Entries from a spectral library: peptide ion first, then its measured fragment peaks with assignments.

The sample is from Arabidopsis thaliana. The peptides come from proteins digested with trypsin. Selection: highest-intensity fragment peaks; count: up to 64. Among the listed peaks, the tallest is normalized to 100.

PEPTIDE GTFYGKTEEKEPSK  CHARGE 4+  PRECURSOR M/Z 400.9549
113.067 Th, 12
120.078 Th, 100
129.100 Th, 73 (y1-H2O)
130.083 Th, 12
131.078 Th, 15
136.073 Th, 51 (imm. Y)
147.106 Th, 10
159.076 Th, 11 (b2)
186.122 Th, 18
203.100 Th, 10
216.132 Th, 16 (y2-H2O)
217.123 Th, 8
221.129 Th, 24
222.125 Th, 8
225.132 Th, 10
231.093 Th, 11
234.143 Th, 34 (y2)
240.132 Th, 24
251.150 Th, 8
260.137 Th, 19
283.143 Th, 41
288.135 Th, 10 (b3-H2O)
309.147 Th, 7
313.185 Th, 8 (y3-H2O)
331.196 Th, 70 (y3)
335.146 Th, 10
360.141 Th, 10 (TEE internal)
369.178 Th, 16 (b7-H2O++)
387.188 Th, 15 (EEK internal)
398.207 Th, 9
416.209 Th, 9 (GKTE internal)
424.203 Th, 7 (b11+++)
442.230 Th, 20 (y4-H2O)
458.277 Th, 7
460.238 Th, 15 (y4)
470.223 Th, 7
486.260 Th, 17
488.232 Th, 10 (KTEE internal)
499.228 Th, 7
516.220 Th, 7
527.248 Th, 7
543.236 Th, 10
545.252 Th, 13
557.786 Th, 7 (y10-H2O++)
561.275 Th, 7
588.340 Th, 11 (y5)
599.266 Th, 16
617.273 Th, 17
690.334 Th, 8
699.362 Th, 7 (y6-H2O)
700.365 Th, 7
708.326 Th, 10
717.379 Th, 11 (y6)
784.367 Th, 11
791.404 Th, 7
801.139 Th, 11
828.422 Th, 14 (y7-H2O)
846.412 Th, 13 (y7)
929.453 Th, 10 (y8-H2O)
947.457 Th, 26 (y8)
947.509 Th, 8
986.483 Th, 8
1132.591 Th, 26 (y10)
1295.657 Th, 24 (y11)
Assignment confidence: very strong